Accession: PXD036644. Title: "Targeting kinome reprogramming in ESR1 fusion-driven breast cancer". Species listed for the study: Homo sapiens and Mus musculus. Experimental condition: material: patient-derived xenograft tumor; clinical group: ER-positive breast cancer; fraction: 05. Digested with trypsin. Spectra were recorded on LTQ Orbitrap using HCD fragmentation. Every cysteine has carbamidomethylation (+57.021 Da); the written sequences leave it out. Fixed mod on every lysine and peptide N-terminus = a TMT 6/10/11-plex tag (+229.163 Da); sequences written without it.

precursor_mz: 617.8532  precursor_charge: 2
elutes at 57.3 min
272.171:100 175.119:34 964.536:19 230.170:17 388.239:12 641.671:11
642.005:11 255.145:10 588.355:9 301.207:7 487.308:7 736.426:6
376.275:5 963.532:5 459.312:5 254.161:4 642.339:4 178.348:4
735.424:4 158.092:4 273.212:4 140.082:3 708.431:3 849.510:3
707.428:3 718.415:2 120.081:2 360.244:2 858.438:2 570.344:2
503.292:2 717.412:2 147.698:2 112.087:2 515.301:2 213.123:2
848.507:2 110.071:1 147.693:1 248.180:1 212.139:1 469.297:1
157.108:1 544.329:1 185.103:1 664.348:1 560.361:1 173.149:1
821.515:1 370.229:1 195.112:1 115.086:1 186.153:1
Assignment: ASVTFLDPR [high, 99%]
Modifications: only the fixed ones
Molecular formula: C53[13C]4H92N13[15N]O16
Precursor error: -0.1 ppm
Explained intensity: 71%
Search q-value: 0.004
Observed mass: 1233.692 Da
Matched peaks: y1 (175.119), y2 (272.171), b1 (301.207), b2 (388.239), b3 (487.308), b4 (588.355), b5 (735.424), b6 (848.507), b7 (963.532), y1-18 (157.108), y1-17 (158.092), y2-18 (254.161), y2-17 (255.145), b2-18 (370.229), b3-18 (469.297), b4-18 (570.344), b5-18 (717.412), a1 (273.212), a2 (360.244), a3 (459.312), a4 (560.361), a5 (707.428), immonium R-17 (112.087), immonium F (120.081), whole tag (230.170)